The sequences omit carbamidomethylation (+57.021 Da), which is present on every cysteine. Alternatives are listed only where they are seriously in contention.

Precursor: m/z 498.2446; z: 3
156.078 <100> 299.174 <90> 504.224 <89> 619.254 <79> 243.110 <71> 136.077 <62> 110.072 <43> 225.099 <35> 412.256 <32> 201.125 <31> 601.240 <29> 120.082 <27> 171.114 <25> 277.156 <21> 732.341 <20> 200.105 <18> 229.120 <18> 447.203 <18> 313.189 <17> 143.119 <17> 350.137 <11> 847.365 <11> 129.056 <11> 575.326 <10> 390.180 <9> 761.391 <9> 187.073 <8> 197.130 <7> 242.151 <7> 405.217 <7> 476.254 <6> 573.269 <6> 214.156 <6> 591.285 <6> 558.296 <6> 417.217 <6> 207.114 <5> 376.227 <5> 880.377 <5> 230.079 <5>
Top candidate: VAQLYADLDGGFSH
Assignment confidence: confident
Chemical formula: C67H97N17O22; Calculated monoisotopic mass: 1491.6994 Da; Precursor error: +8.4 ppm; Stretches of unproven order: V1-A2
Assignments:
110.072	Imm-H
120.082	Imm-F
136.077	Imm-Y
143.119	a(2)
156.078	y(1)
171.114	b(2)
187.073	internal AD
200.105	internal AQ
201.125	internal DL-CO
214.156	internal QL-CO
225.099	y(2)-H2O
229.120	internal DL
230.079	internal DGG
242.151	internal QL
243.110	y(2)
277.156	internal LY
299.174	b(3)
313.189	internal AQL
350.137	internal YAD
390.180	y(3)
405.217	internal QLY
412.256	b(4)
447.203	y(4)
476.254	internal AQLY
504.224	y(5)
558.296	b(5)-NH3
575.326	b(5)
601.240	y(6)-H2O
619.254	y(6)
732.341	y(7)
761.391	b(7)
847.365	y(8)

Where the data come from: The material is from Homo sapiens. Peptides were fragmented with HCD.